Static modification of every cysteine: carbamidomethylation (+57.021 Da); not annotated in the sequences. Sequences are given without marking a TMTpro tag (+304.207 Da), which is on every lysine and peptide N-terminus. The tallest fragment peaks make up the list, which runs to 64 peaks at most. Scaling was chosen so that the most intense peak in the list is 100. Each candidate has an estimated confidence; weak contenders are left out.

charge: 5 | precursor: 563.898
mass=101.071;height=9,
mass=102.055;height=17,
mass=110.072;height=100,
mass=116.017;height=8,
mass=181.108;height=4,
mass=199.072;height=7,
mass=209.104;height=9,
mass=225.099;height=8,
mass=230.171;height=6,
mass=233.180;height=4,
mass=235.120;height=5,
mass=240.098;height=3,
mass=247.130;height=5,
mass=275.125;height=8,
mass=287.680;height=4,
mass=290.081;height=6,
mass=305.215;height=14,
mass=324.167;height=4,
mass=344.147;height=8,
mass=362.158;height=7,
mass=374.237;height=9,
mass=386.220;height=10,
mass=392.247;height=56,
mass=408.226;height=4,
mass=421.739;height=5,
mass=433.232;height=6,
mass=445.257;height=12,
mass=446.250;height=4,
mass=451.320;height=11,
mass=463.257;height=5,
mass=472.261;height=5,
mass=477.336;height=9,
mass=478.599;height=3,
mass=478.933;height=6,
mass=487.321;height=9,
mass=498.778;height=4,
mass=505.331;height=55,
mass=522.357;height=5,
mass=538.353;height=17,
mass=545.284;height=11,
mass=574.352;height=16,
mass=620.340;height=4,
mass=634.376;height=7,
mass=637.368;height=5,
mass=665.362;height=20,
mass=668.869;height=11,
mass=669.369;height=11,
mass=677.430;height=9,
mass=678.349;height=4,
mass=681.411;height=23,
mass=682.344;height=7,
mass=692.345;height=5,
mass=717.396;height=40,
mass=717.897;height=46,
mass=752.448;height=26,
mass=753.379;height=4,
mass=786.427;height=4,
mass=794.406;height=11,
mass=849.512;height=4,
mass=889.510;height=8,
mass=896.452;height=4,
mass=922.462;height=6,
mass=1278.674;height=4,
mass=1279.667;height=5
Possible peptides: {"SLCEQVSHHPPAAAHHAE(me)SK": "90%"}
Chemical formula: C109[13C]14H193N33[15N]4O36S
Monoisotopic mass: 2814.4481 Da
Bond coverage: 13 of 19
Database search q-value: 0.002
From protein: Oxysterol-binding protein 1 (OSBP, P22059)
Protein positions: 515-534
Observed mass: 2814.454 Da
Order taken from the database: V6-H9, A12-H15
Fragment annotation: [(101.071, "immonium Q"), (102.055, "immonium E"), (110.072, "immonium H"), (181.108, "int. AH-CO"), (209.104, "int. AH"), (225.099, "int. SH"), (235.120, "int. HP"), (247.130, "int. HH-CO"), (275.125, "int. HH"), (290.081, "int. CE"), (305.215, "whole tag"), (324.167, "int. VSH"), (344.147, "int. SHH-H2O"), (362.158, "int. SHH"), (392.247, "b1+"), (408.226, "int. PPAAA"), (445.257, "y5++"), (446.250, "y10+++"), (451.320, "y1+"), (477.336, "a2+"), (478.599, "y11+++"), (487.321, "b2-H2O+"), (505.331, "b2+"), (538.353, "y2+"), (545.284, "int. PPAAAH"), (620.340, "y9++"), (637.368, "a3+"), (665.362, "b3+"), (668.869, "y10++"), (669.369, "y10++ 13C"), (681.411, "y3+"), (717.396, "y11++"), (717.897, "y11++ 13C"), (752.448, "y4+"), (794.406, "b4+"), (889.510, "y5+"), (922.462, "b5+")]

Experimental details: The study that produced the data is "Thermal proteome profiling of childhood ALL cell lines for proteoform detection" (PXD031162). This sample is of Homo sapiens origin. Cells heated 3 min at 8 temperatures (41–63 °C), freeze-thaw lysis, soluble fraction digested with Lys-C/trypsin, TMTpro 16-plex labeled (two cell lines per set), HiRIEF fractionation (pI 3-10), nanoLC C18 on Q Exactive HF, DDA top5 HCD. Peptides were produced with trypsin as the protease. Spectra from Q Exactive HF, fragmentation method HCD.